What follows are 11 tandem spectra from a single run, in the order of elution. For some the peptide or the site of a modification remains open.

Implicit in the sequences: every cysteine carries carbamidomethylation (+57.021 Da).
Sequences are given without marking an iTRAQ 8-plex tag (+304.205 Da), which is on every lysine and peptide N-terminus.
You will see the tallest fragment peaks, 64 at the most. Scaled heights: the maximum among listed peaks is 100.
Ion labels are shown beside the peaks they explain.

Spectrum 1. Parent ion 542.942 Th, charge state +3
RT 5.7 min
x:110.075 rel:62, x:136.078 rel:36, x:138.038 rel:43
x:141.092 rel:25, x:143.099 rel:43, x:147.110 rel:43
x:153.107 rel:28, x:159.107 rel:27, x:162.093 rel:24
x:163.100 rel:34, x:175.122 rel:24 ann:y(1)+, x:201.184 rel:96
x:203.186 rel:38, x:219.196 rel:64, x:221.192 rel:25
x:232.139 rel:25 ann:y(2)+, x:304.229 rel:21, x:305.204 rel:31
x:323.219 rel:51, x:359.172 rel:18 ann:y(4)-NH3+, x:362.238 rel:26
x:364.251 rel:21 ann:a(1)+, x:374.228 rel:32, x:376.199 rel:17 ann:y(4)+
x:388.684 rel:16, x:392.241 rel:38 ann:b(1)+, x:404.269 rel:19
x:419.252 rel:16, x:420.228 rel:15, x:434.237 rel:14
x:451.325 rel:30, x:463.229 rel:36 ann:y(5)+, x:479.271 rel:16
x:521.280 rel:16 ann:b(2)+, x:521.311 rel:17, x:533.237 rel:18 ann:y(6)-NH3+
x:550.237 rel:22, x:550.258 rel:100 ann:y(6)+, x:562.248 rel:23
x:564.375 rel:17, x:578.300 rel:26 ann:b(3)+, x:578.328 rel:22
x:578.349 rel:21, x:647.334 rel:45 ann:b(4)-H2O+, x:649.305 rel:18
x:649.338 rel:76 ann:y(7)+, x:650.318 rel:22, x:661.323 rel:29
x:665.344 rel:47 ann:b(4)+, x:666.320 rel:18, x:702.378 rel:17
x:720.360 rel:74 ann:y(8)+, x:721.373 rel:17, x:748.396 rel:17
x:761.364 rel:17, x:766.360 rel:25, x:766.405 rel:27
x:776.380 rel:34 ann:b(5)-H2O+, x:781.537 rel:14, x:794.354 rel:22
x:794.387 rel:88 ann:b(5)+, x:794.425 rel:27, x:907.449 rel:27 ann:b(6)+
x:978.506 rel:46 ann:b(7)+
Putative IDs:
1. SEGSEIAVSSSGGR	0.99
Backbone bonds with an ion: 12 of 13; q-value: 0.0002; From protein: 26.5 kDa heat shock protein (Ahy_B09g094710, A0A444XC39); Residues: 41-54; Residues whose order the peaks leave open: S11-G12

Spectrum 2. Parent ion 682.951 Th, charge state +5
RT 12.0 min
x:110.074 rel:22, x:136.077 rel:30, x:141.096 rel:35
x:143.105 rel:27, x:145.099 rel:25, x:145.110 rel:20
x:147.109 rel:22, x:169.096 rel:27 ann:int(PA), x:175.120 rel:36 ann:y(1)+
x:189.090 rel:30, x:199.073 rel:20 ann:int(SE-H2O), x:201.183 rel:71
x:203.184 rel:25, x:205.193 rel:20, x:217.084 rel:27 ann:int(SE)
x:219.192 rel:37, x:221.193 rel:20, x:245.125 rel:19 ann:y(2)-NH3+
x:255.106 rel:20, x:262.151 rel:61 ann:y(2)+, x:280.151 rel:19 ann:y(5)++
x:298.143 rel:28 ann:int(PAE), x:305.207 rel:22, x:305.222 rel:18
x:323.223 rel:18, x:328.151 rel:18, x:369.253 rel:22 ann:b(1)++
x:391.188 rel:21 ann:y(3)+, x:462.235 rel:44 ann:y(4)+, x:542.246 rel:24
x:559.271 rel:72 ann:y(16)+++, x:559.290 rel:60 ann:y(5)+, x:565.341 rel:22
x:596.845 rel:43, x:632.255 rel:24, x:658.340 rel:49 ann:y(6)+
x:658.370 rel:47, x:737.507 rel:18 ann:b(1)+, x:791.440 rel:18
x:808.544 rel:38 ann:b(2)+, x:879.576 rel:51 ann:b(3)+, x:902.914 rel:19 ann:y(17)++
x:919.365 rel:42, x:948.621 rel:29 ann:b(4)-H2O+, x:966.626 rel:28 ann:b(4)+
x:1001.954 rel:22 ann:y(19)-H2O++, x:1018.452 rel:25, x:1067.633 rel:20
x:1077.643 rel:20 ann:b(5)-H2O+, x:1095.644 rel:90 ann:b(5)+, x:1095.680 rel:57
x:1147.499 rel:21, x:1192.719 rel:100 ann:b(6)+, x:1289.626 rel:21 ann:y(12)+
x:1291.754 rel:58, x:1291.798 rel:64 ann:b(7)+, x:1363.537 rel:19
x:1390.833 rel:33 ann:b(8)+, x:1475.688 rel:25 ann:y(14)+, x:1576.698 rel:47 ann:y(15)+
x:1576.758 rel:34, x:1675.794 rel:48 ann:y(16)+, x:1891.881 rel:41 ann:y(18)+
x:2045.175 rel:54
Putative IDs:
1. KAASEPVVESEVTADRTDSGDVPAESR	0.99
Backbone bonds with an ion: 20 of 26; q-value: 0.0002; Residues whose order the peaks leave open: A14-D15, R16-D21

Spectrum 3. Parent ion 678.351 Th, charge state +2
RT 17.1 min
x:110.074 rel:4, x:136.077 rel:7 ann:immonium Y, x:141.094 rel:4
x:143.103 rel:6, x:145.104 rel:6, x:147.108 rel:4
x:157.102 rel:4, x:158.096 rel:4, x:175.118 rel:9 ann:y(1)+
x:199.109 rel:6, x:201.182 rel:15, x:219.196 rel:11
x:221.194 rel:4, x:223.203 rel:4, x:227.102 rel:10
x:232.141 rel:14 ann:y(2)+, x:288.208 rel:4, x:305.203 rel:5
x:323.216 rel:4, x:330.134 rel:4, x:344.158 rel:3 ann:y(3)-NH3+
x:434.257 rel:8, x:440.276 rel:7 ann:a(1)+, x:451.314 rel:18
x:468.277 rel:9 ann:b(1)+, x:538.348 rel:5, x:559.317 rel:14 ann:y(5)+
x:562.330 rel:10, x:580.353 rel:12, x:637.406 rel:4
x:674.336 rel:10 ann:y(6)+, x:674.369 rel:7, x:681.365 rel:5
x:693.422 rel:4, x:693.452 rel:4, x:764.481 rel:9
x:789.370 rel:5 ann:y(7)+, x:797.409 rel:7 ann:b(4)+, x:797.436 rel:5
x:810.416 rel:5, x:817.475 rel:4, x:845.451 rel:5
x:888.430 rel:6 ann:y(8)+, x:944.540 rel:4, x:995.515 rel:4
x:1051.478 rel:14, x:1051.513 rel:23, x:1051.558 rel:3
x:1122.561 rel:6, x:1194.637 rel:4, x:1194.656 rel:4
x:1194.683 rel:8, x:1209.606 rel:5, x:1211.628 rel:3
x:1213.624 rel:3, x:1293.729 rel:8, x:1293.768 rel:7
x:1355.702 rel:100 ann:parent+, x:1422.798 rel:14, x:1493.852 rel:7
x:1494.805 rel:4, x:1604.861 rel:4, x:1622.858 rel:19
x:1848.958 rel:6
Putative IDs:
1. YVDDVVEGR	0.99
Backbone bonds with an ion: 6 of 8; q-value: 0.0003; From protein: Eukaryotic translation initiation factor 3 subunit F (Ahy_A10g049714, A0A444X2Q0); Residues: 216-224; Residues whose order the peaks leave open: V5-E7

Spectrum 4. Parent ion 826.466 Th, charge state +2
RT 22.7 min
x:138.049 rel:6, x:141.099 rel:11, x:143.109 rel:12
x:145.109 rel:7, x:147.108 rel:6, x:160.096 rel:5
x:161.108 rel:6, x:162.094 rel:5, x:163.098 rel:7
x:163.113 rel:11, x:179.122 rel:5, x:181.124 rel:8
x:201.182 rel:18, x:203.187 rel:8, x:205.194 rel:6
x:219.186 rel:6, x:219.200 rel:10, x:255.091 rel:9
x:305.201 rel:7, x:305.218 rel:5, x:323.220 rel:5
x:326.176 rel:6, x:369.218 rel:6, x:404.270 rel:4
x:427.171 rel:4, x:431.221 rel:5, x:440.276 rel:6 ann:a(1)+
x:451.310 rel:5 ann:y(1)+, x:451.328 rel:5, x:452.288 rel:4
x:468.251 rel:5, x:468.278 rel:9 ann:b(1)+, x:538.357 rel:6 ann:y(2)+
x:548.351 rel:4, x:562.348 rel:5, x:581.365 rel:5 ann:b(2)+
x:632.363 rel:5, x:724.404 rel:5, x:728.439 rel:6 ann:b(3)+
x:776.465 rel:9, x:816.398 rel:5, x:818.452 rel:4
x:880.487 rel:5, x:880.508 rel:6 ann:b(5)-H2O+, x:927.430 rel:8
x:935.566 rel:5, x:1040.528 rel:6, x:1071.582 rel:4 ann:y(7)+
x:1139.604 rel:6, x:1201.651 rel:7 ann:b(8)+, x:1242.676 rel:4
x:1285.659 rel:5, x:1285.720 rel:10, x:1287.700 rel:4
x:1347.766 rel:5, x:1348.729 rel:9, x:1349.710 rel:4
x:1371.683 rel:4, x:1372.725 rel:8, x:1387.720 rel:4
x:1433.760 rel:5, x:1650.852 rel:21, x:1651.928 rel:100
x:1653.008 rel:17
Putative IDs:
1. YLFVASESK	0.90
Backbone bonds with an ion: 5 of 8; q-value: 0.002; Residues whose order the peaks leave open: V4-E7

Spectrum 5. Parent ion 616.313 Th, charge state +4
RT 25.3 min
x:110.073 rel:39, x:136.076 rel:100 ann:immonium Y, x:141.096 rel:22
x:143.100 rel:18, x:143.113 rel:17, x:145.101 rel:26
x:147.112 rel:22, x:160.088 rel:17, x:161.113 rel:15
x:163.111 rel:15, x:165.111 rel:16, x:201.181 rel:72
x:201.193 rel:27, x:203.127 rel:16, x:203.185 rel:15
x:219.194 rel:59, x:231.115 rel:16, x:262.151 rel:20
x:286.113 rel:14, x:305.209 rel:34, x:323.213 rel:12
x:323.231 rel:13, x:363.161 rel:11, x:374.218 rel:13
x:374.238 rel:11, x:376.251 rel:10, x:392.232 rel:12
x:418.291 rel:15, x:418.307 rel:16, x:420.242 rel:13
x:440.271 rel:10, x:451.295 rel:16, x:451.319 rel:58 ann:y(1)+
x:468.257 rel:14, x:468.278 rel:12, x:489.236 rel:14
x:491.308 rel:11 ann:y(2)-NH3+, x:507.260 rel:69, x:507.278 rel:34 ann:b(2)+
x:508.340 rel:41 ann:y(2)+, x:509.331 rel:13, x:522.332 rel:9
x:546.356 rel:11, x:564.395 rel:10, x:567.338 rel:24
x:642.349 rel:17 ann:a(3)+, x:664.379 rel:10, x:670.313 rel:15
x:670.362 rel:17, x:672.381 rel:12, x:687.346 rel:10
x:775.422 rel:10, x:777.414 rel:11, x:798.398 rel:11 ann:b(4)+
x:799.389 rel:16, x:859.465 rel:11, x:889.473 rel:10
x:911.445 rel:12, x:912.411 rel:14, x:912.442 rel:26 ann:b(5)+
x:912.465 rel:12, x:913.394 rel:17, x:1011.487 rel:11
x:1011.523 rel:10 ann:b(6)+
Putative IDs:
1. SDYQNVMVFQSSTYGK	0.90
Backbone bonds with an ion: 6 of 15; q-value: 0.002; Residues whose order the peaks leave open: S1-D2, Y3-Q4, M7-Y14

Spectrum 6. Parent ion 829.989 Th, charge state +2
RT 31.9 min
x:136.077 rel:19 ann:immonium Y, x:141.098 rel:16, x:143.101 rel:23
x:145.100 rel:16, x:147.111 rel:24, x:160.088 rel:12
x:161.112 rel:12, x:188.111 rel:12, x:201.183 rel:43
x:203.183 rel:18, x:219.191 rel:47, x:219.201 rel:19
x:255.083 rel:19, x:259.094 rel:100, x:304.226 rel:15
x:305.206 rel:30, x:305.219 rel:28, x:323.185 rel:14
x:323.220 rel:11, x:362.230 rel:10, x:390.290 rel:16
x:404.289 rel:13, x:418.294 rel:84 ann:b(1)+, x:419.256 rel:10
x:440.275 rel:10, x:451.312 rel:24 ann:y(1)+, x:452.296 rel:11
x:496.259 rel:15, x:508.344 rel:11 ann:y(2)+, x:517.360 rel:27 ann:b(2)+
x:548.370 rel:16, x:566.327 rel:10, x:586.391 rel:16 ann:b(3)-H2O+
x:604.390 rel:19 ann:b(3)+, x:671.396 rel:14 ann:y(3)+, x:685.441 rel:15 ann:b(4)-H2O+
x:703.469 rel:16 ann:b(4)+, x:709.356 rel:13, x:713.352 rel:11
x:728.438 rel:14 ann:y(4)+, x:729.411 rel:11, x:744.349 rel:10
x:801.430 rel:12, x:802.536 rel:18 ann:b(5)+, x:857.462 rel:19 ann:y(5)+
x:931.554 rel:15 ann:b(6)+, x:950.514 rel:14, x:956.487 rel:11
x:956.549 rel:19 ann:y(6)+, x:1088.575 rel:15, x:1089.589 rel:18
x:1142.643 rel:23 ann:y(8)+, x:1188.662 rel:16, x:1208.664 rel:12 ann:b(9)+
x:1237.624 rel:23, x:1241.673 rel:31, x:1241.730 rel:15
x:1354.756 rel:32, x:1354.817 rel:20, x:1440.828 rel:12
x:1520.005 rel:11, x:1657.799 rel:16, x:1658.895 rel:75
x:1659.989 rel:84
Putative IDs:
1. IVSVVEGYGK	0.99
Backbone bonds with an ion: 9 of 9; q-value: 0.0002; From protein: allantoinase (Ahy_B10g101038, A0A444WYF6); Residues: 79-88; Residues whose order the peaks leave open: none

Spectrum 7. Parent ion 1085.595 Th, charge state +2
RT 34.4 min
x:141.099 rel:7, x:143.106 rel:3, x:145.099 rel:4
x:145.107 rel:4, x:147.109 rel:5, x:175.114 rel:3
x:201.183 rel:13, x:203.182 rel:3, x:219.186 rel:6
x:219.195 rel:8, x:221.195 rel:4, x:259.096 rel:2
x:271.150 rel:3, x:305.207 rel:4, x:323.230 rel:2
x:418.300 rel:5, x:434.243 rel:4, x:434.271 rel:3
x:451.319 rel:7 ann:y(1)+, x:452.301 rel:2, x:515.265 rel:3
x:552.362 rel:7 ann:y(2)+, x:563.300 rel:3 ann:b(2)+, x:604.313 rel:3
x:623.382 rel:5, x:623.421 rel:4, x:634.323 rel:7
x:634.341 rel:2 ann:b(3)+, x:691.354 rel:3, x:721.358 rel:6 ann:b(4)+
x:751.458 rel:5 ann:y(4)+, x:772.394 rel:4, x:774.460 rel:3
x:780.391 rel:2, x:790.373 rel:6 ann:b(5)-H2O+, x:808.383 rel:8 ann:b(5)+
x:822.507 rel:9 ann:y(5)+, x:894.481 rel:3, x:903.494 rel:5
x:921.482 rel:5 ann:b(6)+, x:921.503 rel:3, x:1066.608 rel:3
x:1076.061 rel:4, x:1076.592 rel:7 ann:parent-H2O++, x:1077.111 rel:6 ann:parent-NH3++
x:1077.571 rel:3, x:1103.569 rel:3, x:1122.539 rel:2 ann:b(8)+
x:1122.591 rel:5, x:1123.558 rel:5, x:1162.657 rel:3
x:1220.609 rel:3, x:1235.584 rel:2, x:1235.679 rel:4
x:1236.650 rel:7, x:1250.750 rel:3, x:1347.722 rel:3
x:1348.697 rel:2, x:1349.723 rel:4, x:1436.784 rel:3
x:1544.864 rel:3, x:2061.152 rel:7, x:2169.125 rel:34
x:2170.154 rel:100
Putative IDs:
1. EEASSISNIIAQATK	0.99
Backbone bonds with an ion: 10 of 14; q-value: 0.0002; From protein: AP complex subunit sigma (Ahy_A06g029061, A0A444YQS0); Residues: 147-161; Residues whose order the peaks leave open: E1-E2, S7-N8, Q12-A13

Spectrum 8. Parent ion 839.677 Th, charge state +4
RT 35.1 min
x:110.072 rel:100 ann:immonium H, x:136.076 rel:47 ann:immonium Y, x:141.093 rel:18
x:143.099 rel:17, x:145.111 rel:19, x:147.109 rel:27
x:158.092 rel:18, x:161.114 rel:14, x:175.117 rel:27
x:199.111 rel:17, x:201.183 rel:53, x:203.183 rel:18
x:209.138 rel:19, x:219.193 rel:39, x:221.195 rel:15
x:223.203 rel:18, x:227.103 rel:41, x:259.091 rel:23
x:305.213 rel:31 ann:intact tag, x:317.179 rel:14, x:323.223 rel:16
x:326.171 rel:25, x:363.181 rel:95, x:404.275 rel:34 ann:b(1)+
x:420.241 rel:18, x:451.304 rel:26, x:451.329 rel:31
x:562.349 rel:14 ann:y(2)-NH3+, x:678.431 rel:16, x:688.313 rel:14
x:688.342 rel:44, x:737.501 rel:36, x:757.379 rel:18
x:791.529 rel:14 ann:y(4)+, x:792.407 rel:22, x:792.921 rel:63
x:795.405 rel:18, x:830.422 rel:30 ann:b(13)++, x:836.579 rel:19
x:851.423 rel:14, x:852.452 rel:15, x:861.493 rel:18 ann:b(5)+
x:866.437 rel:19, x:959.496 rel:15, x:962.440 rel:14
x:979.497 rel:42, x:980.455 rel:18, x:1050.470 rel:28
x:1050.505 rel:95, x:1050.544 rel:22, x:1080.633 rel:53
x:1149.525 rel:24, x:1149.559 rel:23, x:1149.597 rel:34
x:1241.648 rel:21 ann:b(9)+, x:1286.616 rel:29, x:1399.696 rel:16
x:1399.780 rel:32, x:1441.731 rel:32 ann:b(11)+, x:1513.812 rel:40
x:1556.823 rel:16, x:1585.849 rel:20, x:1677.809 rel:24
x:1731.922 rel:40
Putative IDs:
1. VVGWDVSHGAEFAPSADDGYTVIVQK	0.60
2. anything else	0.40
Further peaks fit a co-eluting peptide: KVEDFGDGGAFPEIHVAQYPLDMGR, 4+, precursor 839.93. Ions: 175.117 [y(1)+]; 363.181 [y(3)+]; 688.342 [y(6)+]; 836.579 [b(2)+]; 1050.505 [y(9)+]; 1149.559 [y(10)+]; 1513.812 [b(9)+]

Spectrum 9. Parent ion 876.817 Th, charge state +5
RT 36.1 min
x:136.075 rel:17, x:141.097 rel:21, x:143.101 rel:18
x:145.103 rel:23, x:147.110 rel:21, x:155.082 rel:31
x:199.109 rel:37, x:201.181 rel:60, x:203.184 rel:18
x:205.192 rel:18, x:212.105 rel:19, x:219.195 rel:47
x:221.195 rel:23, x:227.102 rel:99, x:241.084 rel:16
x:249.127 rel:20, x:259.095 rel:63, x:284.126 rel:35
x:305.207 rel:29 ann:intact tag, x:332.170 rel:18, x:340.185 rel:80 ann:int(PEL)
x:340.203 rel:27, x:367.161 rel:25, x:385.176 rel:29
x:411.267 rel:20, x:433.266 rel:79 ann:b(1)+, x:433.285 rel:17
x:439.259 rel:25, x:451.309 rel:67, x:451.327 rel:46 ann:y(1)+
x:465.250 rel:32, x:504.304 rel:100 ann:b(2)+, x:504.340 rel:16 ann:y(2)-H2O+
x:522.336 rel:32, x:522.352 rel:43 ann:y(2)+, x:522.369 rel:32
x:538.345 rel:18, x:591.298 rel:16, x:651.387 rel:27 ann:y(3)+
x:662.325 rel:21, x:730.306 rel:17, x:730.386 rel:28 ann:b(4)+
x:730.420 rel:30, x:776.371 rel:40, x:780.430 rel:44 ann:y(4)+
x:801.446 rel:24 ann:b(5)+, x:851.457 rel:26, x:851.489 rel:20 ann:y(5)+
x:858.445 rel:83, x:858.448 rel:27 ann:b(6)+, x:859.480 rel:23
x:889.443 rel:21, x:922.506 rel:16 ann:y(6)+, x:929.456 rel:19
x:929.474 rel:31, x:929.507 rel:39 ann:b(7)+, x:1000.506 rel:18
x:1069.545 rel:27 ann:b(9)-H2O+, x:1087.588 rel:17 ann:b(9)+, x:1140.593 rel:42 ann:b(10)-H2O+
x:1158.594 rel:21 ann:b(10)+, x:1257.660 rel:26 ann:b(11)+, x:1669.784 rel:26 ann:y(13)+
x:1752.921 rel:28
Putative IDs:
1. QAPEAGAASAVAQEENDDDVPELVPGETFESAAEEAK	0.90
Backbone bonds with an ion: 16 of 36; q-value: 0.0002; Residues whose order the peaks leave open: P3-E4, A8-S9, A12-V24, P25-S31

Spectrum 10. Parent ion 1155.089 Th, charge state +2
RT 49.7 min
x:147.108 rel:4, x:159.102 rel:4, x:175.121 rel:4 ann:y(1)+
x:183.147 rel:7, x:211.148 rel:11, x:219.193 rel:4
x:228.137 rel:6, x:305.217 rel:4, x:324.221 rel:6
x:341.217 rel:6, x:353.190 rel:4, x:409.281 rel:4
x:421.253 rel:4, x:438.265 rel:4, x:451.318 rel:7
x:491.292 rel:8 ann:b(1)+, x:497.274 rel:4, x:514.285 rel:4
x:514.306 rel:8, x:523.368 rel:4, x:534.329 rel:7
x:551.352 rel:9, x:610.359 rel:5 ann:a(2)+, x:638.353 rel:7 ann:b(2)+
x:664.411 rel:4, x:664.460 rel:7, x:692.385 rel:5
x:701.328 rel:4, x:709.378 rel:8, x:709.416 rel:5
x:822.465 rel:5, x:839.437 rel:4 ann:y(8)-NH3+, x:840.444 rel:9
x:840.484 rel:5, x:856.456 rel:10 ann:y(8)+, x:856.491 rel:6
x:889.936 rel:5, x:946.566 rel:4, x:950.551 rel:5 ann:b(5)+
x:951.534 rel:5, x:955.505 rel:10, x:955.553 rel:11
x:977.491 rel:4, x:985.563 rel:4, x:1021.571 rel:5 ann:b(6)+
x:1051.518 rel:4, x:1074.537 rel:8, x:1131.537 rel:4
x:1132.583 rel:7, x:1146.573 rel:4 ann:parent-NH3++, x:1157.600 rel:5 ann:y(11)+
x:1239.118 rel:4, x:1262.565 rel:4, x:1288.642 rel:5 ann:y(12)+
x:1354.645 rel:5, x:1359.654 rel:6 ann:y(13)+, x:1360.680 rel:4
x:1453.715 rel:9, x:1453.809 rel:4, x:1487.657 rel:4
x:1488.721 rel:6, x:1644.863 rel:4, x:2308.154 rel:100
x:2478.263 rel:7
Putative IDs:
1. WFALQAMSDVPSNVANVR	0.90
Backbone bonds with an ion: 7 of 17; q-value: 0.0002; From protein: Puromycin-sensitive aminopeptidase (Ahy_B03g064170, A0A444ZZ57); Residues: 963-980; Residues whose order the peaks leave open: A3-Q5, S8-V10, P11-V17

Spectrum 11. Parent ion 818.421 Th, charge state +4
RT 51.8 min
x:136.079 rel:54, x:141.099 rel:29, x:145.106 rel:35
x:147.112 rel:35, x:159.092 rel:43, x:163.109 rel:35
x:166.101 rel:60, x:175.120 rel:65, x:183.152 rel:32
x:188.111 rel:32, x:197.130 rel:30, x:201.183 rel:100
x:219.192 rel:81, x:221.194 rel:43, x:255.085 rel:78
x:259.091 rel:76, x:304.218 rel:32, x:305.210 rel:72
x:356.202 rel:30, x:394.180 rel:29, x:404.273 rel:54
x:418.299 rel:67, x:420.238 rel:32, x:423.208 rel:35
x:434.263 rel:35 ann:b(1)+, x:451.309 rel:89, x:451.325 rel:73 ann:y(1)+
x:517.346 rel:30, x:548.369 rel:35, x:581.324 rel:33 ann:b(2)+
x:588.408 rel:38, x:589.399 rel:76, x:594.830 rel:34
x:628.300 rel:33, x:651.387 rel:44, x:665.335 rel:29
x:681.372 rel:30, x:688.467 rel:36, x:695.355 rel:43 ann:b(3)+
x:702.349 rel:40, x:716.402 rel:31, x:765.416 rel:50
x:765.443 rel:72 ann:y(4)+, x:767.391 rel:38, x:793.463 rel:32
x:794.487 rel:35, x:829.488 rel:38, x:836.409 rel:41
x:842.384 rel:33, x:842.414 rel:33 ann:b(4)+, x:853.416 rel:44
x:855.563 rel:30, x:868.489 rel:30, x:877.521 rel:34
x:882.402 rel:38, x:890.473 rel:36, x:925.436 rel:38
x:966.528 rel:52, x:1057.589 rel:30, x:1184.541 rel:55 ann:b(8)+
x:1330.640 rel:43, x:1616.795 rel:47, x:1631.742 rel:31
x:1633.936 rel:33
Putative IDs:
1. EFNM[Oxidation]IDGGAAAGNPVLVSLSELGQEK	0.90
Backbone bonds with an ion: 7 of 25; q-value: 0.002; From protein: Patatin (Ahy_Scaffold1g107416, A0A444WVN5); Residues: 203-228; Residues whose order the peaks leave open: I5-G8, A9-L22, G23-E25

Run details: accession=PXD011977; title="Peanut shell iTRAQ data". The sample originates from Arachis hypogaea. Recorded for this sample: run type: fraction series; material: shell; extract: high-pH reversed-phase peptide fraction; itraq channels: mixed treatment conditions. Cleaved with trypsin. Measurements were performed with TripleTOF 5600 as the instrument.